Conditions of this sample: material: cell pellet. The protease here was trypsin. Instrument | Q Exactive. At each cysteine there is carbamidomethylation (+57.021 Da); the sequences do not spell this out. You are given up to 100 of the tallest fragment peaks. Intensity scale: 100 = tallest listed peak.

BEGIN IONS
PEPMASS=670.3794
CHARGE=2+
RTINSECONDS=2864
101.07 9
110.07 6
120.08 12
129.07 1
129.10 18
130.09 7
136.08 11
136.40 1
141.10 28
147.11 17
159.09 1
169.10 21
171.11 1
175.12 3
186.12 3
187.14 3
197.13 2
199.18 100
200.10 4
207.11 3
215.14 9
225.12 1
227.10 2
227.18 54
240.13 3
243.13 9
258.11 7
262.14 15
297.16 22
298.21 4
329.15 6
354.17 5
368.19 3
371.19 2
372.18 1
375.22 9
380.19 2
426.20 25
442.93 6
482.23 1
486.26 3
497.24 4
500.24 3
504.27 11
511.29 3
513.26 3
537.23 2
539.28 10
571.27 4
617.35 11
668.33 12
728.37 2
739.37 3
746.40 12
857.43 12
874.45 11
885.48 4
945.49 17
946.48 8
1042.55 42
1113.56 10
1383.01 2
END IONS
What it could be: {"LIAPAQEIEIDK": 0.99}
Molecular formula: C60H102N14O20
Monoisotopic mass: 1338.7395 Da
Mass error: +3.6 ppm
Backbone bonds with an ion: 10 of 11
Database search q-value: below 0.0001
Observed mass: 1338.744 Da
Order not shown by the fragments: none
Assignments: 199.18 a2, 227.18 b2, 1042.55 y9, 141.10 int AP-CO, 426.20 int PAQE, 297.16 int PAQ, 169.10 int AP, 129.10 y1-H2O, 147.11 y1, 945.49 y8, 262.14 y2, 668.33 int PAQEIE, 746.40 y6, 857.43 y7-NH3, 874.45 y7, 617.35 y5, 504.27 y4, 539.28 int PAQEI, 101.07 imm(Q), 215.14 int EI-CO, 243.13 int EI, 375.22 y3, 130.09 y1-NH3, 258.11 int QE, 329.15 int AQE, 354.17 int EIE-H2O, 200.10 int AQ, 298.21 b3, 240.13 int APA, 486.26 y4-H2O, 368.19 int APAQ, 500.24 int QEIE, 513.26 y9-NH3++, 371.19 int QEI, 225.12 int EI-H2O, 372.18 int EIE